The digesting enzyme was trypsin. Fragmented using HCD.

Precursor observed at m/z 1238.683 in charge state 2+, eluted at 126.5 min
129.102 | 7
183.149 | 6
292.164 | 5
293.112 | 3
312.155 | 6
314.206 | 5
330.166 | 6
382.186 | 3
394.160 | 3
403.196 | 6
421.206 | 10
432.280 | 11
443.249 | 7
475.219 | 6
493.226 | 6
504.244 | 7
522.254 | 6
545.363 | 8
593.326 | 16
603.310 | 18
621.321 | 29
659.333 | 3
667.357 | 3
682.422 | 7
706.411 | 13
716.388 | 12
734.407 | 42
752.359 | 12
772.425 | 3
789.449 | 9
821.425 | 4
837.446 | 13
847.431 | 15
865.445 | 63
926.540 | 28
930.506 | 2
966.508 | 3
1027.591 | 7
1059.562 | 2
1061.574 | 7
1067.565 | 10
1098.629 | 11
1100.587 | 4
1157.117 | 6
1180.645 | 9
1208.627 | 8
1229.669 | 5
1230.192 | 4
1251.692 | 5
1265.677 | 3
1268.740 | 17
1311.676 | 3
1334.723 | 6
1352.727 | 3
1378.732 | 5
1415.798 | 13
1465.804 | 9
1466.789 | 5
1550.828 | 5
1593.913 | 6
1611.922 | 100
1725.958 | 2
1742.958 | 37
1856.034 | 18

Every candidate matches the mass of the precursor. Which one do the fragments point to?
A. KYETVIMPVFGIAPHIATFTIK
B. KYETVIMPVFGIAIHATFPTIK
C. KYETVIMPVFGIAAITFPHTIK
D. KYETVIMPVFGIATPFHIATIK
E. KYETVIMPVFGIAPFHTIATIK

(D)
A count of matched b and y ions gives 17 for A, 18 for B, 17 for C, 22 for D and 20 for E.

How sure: 99%
Ion assignments:
- 129.102: y1-H2O
- 292.164: b2
- 293.112: int(YE)
- 312.155: int(ETV-H2O)
- 314.206: int(TVI)
- 330.166: int(ETV)
- 382.186: int(PFH)
- 394.160: int(YET)
- 403.196: b3-H2O
- 421.206: b3
- 432.280: y4
- 443.249: int(ETVI)
- 493.226: int(YETV)
- 504.244: b4-H2O
- 522.254: b4
- 545.363: y5
- 593.326: a5
- 603.310: b5-H2O
- 621.321: b5
- 667.357: int(PFHIAT)
- 682.422: y6
- 706.411: a6
- 716.388: b6-H2O
- 734.407: b6
- 837.446: a7
- 847.431: b7-H2O
- 865.445: b7
- 926.540: y8
- 966.508: b17²⁺
- 1027.591: y9
- 1061.574: b9
- 1098.629: y10
- 1100.587: b20-NH3²⁺
- 1157.117: b21-NH3²⁺
- 1180.645: a10
- 1208.627: b10
- 1229.669: precursor-H2O²⁺
- 1251.692: y12-NH3
- 1268.740: y12
- 1378.732: b12
- 1415.798: y13
- 1550.828: b14
- 1593.913: y15-H2O
- 1611.922: y15
- 1742.958: y16
- 1856.034: y17